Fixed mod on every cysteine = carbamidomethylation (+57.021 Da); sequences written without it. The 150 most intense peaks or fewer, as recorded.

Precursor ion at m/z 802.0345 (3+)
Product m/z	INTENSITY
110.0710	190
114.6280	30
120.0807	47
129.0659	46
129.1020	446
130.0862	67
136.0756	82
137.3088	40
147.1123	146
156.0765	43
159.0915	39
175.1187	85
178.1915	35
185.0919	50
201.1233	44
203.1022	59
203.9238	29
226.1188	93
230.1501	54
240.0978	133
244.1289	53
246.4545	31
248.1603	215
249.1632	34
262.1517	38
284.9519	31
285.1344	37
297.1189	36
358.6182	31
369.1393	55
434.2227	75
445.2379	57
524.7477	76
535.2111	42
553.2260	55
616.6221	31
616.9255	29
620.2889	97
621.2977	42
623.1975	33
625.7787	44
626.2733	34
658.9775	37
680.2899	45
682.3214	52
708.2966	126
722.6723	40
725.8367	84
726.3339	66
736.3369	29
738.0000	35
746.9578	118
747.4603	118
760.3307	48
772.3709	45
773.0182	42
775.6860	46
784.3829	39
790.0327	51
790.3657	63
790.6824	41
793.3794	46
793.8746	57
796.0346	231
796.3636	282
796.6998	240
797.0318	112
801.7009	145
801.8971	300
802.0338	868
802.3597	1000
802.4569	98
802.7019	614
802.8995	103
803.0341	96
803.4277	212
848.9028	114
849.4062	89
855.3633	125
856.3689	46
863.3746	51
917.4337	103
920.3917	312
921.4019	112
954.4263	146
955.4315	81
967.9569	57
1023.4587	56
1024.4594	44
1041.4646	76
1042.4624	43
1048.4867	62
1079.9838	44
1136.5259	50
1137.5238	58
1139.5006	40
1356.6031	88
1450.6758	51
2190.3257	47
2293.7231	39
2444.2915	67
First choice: (pyro)-QQETTHFVSLSDKGNEGEGETK
Reliability: confident
Close rivals: none close
Calculated monoisotopic mass: 2403.0826 Da; Mass error: -0.4 ppm; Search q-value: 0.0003
Peak assignments: immonium H at 110.0710, immonium F at 120.0807, y1-H2O at 129.1020, y1-NH3 at 130.0862, y1 at 147.1123, int(TT-H2O) at 185.0919, int(SL) at 201.1233, int(TT) at 203.1022, y2-H2O at 230.1501, b2 at 240.0978, int(DK) at 244.1289, y2 at 248.1603, y2 M+1 at 249.1632, int(HF) at 285.1344, b3 at 369.1393, y4 at 434.2227, y10++ at 524.7477, b5-H2O at 553.2260, y6 at 620.2889, y6 M+1 at 621.2977, y12++ at 625.7787, y13++ at 682.3214, b6 at 708.2966, y14++ at 725.8367, y14++ M+1 at 726.3339, precursor-H2O+++ at 796.0346, precursor-H2O+++ M+1 at 796.3636, precursor-H2O+++ M+2 at 796.6998, precursor-H2O+++ M+3 at 797.0318, precursor+++ at 802.0338, y16++ at 848.9028, y16++ M+1 at 849.4062, b7 at 855.3633, b7 M+1 at 856.3689, y8 at 863.3746, y17++ at 917.4337, y9 at 920.3917, y9 M+1 at 921.4019, b8 at 954.4263, b8 M+1 at 955.4315, y18++ at 967.9569, b9-H2O at 1023.4587, b9-H2O M+1 at 1024.4594, b9 at 1041.4646, b9 M+1 at 1042.4624, y10 at 1048.4867, b10-H2O at 1136.5259, b10-NH3 at 1137.5238, b12 at 1356.6031, y14 at 1450.6758

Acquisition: Alkaline extraction (pH 12.5), acid precipitation (pH 4.5), resolubilization at pH 7.2, 3 kDa ultrafiltration; DTT/IAA, S-trap trypsin digestion; nanoLC C18 100-min gradient, Orbitrap Exploris 480 DDA. Protease: trypsin. Instrument used: Orbitrap Exploris 480. Fragmentation used: HCD.